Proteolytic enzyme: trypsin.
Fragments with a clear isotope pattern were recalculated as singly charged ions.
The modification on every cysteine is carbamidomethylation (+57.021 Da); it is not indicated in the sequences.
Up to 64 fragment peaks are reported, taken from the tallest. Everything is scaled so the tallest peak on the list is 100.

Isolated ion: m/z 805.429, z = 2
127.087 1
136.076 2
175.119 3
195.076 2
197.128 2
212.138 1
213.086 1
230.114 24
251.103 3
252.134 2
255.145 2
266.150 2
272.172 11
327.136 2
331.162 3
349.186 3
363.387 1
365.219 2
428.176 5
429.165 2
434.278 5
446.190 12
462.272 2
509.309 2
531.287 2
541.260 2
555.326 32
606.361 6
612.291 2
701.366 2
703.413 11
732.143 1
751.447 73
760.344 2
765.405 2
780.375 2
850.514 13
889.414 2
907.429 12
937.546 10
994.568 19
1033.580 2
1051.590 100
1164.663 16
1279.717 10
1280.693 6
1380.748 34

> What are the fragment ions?
175.12 = y1 | 197.13 = int. VP | 213.09 = b2-NH3 | 230.11 = b2 | 255.15 = y2-NH3 | 272.17 = y2 | 331.16 = b3 | 428.18 = b4-H2O | 429.17 = b4-NH3 | 446.19 = b4 | 541.26 = b5-H2O | 555.33 = y5 | 751.45 = y7 | 760.34 = b8 | 850.51 = y8 | 937.55 = y9 | 994.57 = y10 | 1033.58 = y11-H2O | 1051.59 = y11 | 1164.66 = y12 | 1380.75 = y14

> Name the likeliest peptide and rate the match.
{"TQTDIGGSVPVPSVPR": "confident"}

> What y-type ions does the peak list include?
y1, y2, y5, y7, y8, y9, y10, y11, y12 and y14.

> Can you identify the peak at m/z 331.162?
m/z 331.162, ion b3, the first 3 residues (TQT), charge 1+.

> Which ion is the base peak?
m/z 1051.590 = y11; the last 11 residues (GGSVPVPSVPR), charge 1+.